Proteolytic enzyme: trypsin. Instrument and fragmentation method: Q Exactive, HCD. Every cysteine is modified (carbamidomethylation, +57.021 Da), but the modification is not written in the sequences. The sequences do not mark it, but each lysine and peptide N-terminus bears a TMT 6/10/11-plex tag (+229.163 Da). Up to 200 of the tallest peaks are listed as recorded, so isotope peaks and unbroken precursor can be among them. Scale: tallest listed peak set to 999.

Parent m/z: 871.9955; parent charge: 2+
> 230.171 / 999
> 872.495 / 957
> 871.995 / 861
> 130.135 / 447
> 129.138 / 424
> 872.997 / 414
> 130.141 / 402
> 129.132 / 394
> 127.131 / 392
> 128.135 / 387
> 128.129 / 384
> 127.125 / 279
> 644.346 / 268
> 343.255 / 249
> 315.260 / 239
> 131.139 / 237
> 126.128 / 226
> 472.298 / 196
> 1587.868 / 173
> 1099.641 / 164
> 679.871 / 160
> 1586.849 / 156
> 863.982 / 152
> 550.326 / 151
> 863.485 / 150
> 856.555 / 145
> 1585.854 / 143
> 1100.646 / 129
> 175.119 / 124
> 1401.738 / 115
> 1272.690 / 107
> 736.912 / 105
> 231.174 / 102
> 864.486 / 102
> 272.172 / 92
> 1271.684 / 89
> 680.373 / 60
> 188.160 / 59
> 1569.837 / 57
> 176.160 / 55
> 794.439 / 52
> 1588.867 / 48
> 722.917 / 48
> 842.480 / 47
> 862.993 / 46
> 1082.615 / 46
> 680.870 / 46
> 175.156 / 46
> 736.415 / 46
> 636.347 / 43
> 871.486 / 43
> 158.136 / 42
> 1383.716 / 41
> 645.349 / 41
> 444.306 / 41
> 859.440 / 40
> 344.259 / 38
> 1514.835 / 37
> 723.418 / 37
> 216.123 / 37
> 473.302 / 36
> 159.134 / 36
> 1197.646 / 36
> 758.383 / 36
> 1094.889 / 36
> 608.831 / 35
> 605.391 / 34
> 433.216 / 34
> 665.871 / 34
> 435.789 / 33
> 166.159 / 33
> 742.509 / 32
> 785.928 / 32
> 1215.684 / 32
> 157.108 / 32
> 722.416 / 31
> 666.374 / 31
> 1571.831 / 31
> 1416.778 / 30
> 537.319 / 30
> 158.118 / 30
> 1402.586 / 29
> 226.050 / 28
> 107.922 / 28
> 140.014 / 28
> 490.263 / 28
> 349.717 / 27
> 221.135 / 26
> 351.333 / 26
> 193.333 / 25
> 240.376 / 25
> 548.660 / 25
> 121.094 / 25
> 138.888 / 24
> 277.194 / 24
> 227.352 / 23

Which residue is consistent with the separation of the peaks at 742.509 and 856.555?
The spacing of 114.046 matches asparagine (N), whose residue mass is 114.043.

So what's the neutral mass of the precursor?
That works out to 1741.976 Da: (m/z − 1.00728) × 2.

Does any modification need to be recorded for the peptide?
No, there is none to report.

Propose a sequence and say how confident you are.
IEGDNENKLPR
Confidence: 99%

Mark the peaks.
175.119 -> y1 +R; 272.172 -> y2 +P; 742.509 -> y4 +KL; 856.555 -> y5 +N; 1099.641 -> y7 +NE; 550.326 -> y7++; 1271.684 -> y9 +GD; 636.347 -> y9++; 343.255 -> b1 +I; 472.298 -> b2 +E; 644.346 -> b4 +GD; 758.383 -> b5 +N; 679.871 -> b8++ +ENK; 736.415 -> b9++ +L; 157.108 -> y1-H2O; 1082.615 -> y7-NH3; 1197.646 -> y8-NH3; 1383.716 -> y10-NH3; 315.260 -> a1; 444.306 -> a2; 862.993 -> parent-H2O++; 863.485 -> parent-NH3++; 871.995 -> parent++; 230.171 -> cleaved tag; 126.128 -> tag reporter; 127.125 -> tag reporter; 127.131 -> tag reporter; 128.129 -> tag reporter; 128.135 -> tag reporter; 129.132 -> tag reporter; 129.138 -> tag reporter; 130.135 -> tag reporter; 130.141 -> tag reporter; 131.139 -> tag reporter; 231.174 -> cleaved tag M+1; 344.259 -> b1 M+1; 473.302 -> b2 M+1; 645.349 -> b4 M+1; 680.373 -> b8++ M+1; 680.870 -> b8++ M+2; 863.982 -> parent-NH3++ M+1; 864.486 -> parent-NH3++ M+2; 872.495 -> parent++ M+1; 872.997 -> parent++ M+2; 1100.646 -> y7 M+1; 1272.690 -> y9 M+1

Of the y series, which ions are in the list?
y1, y2, y4, y5, y7 and y9.

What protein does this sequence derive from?
RNA-binding protein FXR1 (Fxr1, Q61584), residues 318 to 328.